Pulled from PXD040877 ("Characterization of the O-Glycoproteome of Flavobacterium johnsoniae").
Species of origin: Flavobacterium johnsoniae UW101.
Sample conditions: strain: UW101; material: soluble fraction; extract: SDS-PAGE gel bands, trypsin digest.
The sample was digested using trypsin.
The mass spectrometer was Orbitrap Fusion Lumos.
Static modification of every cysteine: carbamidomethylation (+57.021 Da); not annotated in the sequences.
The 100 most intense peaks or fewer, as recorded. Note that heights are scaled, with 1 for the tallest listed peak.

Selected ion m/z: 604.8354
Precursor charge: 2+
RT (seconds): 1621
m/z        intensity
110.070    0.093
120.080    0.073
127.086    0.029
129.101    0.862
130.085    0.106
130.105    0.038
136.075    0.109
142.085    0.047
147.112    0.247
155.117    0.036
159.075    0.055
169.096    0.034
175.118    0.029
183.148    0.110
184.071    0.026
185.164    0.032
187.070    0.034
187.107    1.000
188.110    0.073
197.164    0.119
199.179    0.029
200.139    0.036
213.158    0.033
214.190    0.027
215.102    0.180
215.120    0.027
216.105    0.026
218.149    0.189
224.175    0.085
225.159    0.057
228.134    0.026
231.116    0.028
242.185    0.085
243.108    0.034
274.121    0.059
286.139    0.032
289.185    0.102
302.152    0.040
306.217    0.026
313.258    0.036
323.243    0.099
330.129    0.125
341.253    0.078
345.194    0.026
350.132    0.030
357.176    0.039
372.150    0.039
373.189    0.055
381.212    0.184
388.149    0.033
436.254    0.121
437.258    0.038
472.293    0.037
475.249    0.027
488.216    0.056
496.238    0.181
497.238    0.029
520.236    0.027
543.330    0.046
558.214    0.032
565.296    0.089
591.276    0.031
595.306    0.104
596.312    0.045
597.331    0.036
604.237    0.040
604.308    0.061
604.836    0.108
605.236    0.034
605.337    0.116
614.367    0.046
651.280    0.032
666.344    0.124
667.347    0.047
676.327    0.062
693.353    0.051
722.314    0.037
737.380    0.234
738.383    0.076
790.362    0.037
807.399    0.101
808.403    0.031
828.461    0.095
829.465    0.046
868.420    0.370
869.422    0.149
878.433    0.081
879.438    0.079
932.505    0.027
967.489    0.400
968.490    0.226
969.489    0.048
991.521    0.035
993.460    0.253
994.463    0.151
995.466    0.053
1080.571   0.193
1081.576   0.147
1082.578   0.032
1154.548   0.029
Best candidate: KLVMAAVDYAK (prob. 0.99)
Elemental formula: C55H93N13O15S; Intensity explained: 57%; Bonds covered: 10 of 10; Taxon: Flavobacterium johnsoniae; Residues whose order the peaks leave open: none
Fragment ions: 129.101 -> y1-H2O, 130.085 -> y1-NH3, 130.105 -> y1-H2O 13C, 136.075 -> imm(Y), 147.112 -> y1, 200.139 -> y2-H2O, 214.190 -> a2, 218.149 -> y2, 224.175 -> b2-H2O, 225.159 -> b2-NH3, 242.185 -> b2, 274.121 -> MAA internal, 286.139 -> AVD internal, 302.152 -> VMA internal, 313.258 -> a3, 323.243 -> b3-H2O, 341.253 -> b3, 350.132 -> DYA internal, 357.176 -> AAVD internal, 373.189 -> VMAA internal, 381.212 -> y3, 472.293 -> b4, 496.238 -> y4, 497.238 -> y4 13C, 543.330 -> b5, 595.306 -> y5, 596.312 -> y5 13C, 604.836 -> parent^2+, 605.337 -> parent^2+ 13C, 614.367 -> b6, 666.344 -> y6, 667.347 -> y6 13C, 737.380 -> y7, 738.383 -> y7 13C, 828.461 -> b8, 829.465 -> b8 13C, 868.420 -> y8, 869.422 -> y8 13C, 967.489 -> y9, 968.490 -> y9 13C, 969.489 -> y9 13C2, 991.521 -> b9, 1080.571 -> y10, 1081.576 -> y10 13C, 1082.578 -> y10 13C2